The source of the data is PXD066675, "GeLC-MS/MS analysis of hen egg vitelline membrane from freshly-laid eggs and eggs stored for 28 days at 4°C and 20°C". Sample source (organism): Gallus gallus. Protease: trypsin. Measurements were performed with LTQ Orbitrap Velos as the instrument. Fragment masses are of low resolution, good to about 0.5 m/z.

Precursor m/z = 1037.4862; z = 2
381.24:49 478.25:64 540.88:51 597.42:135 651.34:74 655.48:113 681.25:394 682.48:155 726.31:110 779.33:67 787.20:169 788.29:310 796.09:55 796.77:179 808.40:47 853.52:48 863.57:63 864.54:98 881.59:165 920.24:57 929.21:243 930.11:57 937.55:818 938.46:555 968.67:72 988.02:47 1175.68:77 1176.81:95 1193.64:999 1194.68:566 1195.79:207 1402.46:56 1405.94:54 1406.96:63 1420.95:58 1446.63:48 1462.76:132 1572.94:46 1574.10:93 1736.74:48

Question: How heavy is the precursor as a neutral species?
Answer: 2072.958 Da [(m/z − 1.00728) × 2].

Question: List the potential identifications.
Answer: VTPADQGPDPQNKAC[+57.0215]SFNK
Probability: 0.99
Runners-up: none

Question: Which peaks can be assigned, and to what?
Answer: 478.25 is y4-NH3; 597.42 is y10^2; 651.34 is b7-H2O; 655.48 is y5; 726.31 is y6; 787.20 is y14-H2O^2; 796.09 is y14^2; 863.57 is b9-H2O; 864.54 is b9-NH3; 881.59 is b9; 937.55 is y17^2; 968.67 is y8; 988.02 is y18^2; 1175.68 is y10-H2O; 1176.81 is y10-NH3; 1193.64 is y10; 1194.68 is y10 M+1; 1405.94 is y12; 1462.76 is y13; 1572.94 is y14-H2O

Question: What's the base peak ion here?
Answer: The annotation at m/z 1193.64 is y10, which stands for the last 10 residues (PQNKACSFNK), charge 1+.